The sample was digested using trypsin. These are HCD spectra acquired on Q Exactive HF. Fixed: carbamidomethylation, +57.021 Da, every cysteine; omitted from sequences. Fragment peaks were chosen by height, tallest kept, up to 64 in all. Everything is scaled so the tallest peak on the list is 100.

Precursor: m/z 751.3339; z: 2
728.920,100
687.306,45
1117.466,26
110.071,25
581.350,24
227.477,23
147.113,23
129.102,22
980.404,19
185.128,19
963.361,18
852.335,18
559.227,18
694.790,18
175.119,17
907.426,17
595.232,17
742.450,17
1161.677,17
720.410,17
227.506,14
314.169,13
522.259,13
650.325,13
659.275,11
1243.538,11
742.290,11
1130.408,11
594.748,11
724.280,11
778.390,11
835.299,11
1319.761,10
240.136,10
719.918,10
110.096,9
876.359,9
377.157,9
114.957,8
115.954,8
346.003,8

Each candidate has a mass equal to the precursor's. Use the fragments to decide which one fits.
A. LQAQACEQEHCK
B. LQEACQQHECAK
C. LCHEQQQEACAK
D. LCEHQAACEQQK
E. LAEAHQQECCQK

LAEAHQQECCQK, choice E. Matched b and y ions per candidate: 3 for A, 2 for B, 2 for C, 2 for D and 16 for E.

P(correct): 99%
Peak annotations:
| m/z | ion |
|---|---|
| 110.071 | imm H |
| 129.102 | y1-H2O |
| 147.113 | y1 |
| 185.128 | b2 |
| 314.169 | b3 |
| 522.259 | b5 |
| 559.227 | y8++ |
| 594.748 | y9++ |
| 595.232 | y4 |
| 650.325 | b6 |
| 659.275 | y10++ |
| 694.790 | y11++ |
| 724.280 | y5 |
| 778.390 | b7 |
| 835.299 | y6-NH3 |
| 852.335 | y6 |
| 907.426 | b8 |
| 963.361 | y7-NH3 |
| 980.404 | y7 |
| 1117.466 | y8 |